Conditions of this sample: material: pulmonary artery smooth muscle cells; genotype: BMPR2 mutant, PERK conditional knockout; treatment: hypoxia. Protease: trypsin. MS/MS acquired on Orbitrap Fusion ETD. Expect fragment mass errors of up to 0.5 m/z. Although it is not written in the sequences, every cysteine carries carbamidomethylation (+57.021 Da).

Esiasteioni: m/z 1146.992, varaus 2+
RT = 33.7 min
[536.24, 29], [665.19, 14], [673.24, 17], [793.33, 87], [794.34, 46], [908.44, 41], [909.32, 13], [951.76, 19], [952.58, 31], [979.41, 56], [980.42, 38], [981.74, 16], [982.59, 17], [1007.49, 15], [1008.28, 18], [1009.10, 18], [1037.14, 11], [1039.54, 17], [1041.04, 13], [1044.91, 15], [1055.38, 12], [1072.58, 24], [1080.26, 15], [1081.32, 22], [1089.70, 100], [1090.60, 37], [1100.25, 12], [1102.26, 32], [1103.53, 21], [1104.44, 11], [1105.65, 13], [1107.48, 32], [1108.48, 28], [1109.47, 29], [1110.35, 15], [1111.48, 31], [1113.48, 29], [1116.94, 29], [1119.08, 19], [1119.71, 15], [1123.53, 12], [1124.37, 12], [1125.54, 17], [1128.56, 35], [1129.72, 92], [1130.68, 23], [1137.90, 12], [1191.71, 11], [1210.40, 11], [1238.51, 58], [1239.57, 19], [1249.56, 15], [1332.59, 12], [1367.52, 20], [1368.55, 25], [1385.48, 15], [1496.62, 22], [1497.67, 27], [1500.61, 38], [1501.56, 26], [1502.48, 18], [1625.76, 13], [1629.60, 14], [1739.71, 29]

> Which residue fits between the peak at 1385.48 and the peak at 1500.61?
Taking the difference yields 115.13, in agreement with aspartate (D), residue mass 115.03.

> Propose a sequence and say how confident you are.
1. DFQYNEEEMKADKEEMTR [99%]

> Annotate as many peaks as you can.
536.24	y4
665.19	y5
793.33	y6
908.44	y7
979.41	y8
1107.48	y9
1238.51	y10
1496.62	y12
1625.76	y13
1089.70	y17^2
1055.38	b8
1385.48	b11
1500.61	b12
1368.55	b11-NH3
1367.52	y11 or b11-H2O
1739.71	y14 or b14-H2O
1137.90	prec-H2O^2
794.34	y6 iso1
980.42	y8 iso1
1108.48	y9 iso1
1239.57	y10 iso1
1501.56	b12 iso1

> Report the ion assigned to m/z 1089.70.
m/z 1089.70 is identified as y17^2, representing the last 17 residues (FQYNEEEMKADKEEMTR), charge 2+.

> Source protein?
V-type proton ATPase subunit C 1 (Atp6v1c1, Q9Z1G3), residues 250 to 267.